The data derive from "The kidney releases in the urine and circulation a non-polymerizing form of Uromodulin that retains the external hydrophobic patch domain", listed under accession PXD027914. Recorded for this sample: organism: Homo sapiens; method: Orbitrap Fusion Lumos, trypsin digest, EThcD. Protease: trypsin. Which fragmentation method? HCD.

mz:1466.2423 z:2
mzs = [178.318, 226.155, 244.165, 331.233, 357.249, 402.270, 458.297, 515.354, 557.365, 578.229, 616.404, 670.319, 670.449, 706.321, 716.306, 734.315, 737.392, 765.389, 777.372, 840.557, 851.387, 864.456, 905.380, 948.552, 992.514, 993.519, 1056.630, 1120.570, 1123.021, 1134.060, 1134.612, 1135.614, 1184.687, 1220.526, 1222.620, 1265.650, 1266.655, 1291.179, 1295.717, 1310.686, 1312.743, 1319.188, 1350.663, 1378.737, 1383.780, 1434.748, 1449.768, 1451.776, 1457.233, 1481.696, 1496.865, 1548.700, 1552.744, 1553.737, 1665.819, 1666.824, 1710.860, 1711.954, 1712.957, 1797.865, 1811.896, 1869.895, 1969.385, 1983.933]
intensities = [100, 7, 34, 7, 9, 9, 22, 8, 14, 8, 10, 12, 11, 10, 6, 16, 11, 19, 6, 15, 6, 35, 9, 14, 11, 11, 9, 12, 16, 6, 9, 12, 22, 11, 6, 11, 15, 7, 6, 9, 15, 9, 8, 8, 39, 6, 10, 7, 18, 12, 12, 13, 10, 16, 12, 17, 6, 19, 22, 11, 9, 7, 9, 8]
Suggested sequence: FM[Oxidation]GPEGVGNDSISQIAQGASEGLLVTLPK
ID confidence: 0.99
Molecular formula: C127H207N33O44S; Intensity explained: 43%; Neutral mass: 2930.470 Da; Residues the ladder does not order: F1-M2, G3-E5, G6-V7, G8-N9, D10-I12, S13-Q14, G18-A19, S20-E21, G22-L23, P28-K29
Peak labels:
y14 1383.780
y2 244.165
y4 458.297
y17 isotope 1712.957
y12 1184.687
y17 1711.954
precursor-H2O++ 1457.233
b7 734.315
y8 840.557
y13 1312.743
y5 557.365
b15 1548.700
y15 1496.865
b7-CH4SO 670.319
b12 1220.526
y6 670.449
a7 706.321
y10 1056.630
y3 357.249
b9 905.380
y27-NH3++ 1310.686
y27++ 1319.188
b5 578.229
y2-H2O 226.155
b7-H2O 716.306
y13-NH3 1295.717
Probably mixed in: GGILSAEHVQQTEMAIMADNFATLALAK (2+), giving y3 331.233, y4 402.270, y5 515.354, y6 616.404, b8 765.389, b9 864.456, y9 948.552, b10 992.514, b11 1120.570, y11 1134.612, y12 1265.650, b13 1350.663, y13 1378.737, y14 1449.768, b14 1481.696, b15 1552.744, b16 1665.819